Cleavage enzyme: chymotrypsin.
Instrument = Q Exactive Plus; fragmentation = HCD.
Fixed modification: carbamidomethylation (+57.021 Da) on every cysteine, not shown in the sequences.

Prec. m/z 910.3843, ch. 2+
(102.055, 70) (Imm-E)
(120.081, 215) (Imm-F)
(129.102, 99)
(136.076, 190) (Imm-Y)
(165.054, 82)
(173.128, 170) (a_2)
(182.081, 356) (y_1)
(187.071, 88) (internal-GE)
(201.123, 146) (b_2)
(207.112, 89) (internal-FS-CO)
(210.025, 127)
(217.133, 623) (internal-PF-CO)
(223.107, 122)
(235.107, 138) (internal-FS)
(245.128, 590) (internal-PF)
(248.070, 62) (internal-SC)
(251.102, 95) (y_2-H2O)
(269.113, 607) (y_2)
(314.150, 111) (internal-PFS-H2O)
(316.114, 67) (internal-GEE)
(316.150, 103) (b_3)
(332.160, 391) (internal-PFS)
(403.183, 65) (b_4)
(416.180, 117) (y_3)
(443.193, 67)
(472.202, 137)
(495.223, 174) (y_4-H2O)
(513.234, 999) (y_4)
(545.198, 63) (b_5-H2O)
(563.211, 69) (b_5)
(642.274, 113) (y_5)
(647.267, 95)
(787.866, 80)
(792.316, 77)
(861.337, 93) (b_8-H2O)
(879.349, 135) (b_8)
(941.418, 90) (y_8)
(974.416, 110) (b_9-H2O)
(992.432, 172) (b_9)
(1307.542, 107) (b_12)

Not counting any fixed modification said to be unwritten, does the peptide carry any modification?
No, there is none to report.

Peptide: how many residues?
Length: 16 residues.

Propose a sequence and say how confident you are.
SLDSCSTQLGEEPFSY (secure)